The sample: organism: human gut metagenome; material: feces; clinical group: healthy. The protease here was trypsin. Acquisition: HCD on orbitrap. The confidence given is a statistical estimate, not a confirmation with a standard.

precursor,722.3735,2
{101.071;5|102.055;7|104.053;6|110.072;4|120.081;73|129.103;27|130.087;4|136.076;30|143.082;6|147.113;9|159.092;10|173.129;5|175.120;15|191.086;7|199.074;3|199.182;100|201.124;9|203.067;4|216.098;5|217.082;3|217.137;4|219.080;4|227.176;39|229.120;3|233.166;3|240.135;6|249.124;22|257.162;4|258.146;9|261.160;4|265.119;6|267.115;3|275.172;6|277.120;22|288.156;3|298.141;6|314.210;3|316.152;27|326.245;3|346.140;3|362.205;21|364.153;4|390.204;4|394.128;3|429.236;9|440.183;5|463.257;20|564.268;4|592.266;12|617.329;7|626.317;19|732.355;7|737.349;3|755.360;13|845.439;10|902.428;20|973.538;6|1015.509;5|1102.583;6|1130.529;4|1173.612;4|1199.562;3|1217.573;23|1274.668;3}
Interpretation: IISDIFEYTSQK
Confidence in the match: 0.99
PTMs: none
Formula: C66H102N14O22
Matched intensity: 79%
Precursor neutral mass: 1442.732 Da
Peak labels:
{101.071;5 (immonium Q)|102.055;7 (immonium E)|104.053;6 (none)|110.072;4 (none)|120.081;73 (immonium F)|129.103;27 (y1-H2O)|130.087;4 (y1-NH3)|136.076;30 (immonium Y)|143.082;6 (none)|147.113;9 (y1)|159.092;10 (none)|173.129;5 (IS-CO internal)|175.120;15 (none)|191.086;7 (none)|199.074;3 (none)|199.182;100 (a2)|201.124;9 (IS internal)|203.067;4 (SD internal)|216.098;5 (SQ internal)|217.082;3 (none)|217.137;4 (none)|219.080;4 (none)|227.176;39 (b2)|229.120;3 (DI internal)|233.166;3 (IF-CO internal)|240.135;6 (none)|249.124;22 (FE-CO internal)|257.162;4 (y2-H2O)|258.146;9 (y2-NH3)|261.160;4 (IF internal)|265.119;6 (YT internal)|267.115;3 (none)|275.172;6 (y2)|277.120;22 (FE internal)|288.156;3 (none)|298.141;6 (ISD-H2O internal)|314.210;3 (b3)|316.152;27 (ISD internal)|326.245;3 (none)|346.140;3 (none)|362.205;21 (y3)|364.153;4 (none)|390.204;4 (IFE internal)|394.128;3 (none)|429.236;9 (b4)|440.183;5 (FEY internal)|463.257;20 (y4)|564.268;4 (none)|592.266;12 (none)|617.329;7 (none)|626.317;19 (y5)|732.355;7 (none)|737.349;3 (y6-H2O)|755.360;13 (y6)|845.439;10 (none)|902.428;20 (y7)|973.538;6 (none)|1015.509;5 (y8)|1102.583;6 (none)|1130.529;4 (none)|1173.612;4 (none)|1199.562;3 (y10-H2O)|1217.573;23 (y10)|1274.668;3 (none)}